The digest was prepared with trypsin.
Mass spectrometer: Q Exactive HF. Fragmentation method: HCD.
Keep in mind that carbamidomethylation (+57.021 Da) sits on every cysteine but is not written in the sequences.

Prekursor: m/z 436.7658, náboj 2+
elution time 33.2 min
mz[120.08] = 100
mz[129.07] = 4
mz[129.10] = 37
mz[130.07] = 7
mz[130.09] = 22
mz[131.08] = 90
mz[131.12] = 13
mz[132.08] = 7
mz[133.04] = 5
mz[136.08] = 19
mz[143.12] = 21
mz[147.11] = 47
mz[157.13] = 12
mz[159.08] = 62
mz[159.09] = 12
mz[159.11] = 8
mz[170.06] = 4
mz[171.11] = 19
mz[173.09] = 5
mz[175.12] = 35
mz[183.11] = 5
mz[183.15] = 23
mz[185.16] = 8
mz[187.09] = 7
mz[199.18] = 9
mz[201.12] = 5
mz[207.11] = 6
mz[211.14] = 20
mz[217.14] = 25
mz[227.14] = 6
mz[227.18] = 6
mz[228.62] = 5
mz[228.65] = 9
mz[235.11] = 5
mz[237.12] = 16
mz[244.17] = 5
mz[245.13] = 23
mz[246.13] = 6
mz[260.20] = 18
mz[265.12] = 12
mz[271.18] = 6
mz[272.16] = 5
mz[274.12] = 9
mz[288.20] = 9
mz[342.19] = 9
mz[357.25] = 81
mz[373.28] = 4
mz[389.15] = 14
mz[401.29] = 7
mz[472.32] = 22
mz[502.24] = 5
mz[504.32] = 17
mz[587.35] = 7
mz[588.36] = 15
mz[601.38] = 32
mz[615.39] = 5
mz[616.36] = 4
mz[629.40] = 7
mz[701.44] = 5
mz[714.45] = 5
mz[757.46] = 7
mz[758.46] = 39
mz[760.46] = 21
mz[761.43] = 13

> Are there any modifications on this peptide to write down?
No, none.

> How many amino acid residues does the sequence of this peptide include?
It has 8 residues.

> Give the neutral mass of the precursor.
871.517 Da, calculated as (m/z − 1.00728) × 2.

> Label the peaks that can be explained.
y1 (147.11); y2 (260.20); y3 (357.25); y4 (504.32); y5 (601.38); b2 (159.08); b3 (272.16); y1-H2O (129.10); y1-NH3 (130.09); a2 (131.08); a3 (244.17); internal-LP-CO (183.15); internal-LP (211.14); internal-PF-CO (217.14); internal-PF (245.13); imm(F) (120.08)

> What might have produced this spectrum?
{"SALPFPLK": "high"}

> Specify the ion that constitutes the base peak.
m/z 120.08 is imm(F): the immonium ion of phenylalanine.

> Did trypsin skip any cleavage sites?
Missed cleavages: none.

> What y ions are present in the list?
y1, y2, y3, y4 and y5.

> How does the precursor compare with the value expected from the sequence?
The theoretical m/z is 436.7656, which gives an error of +0.4 ppm.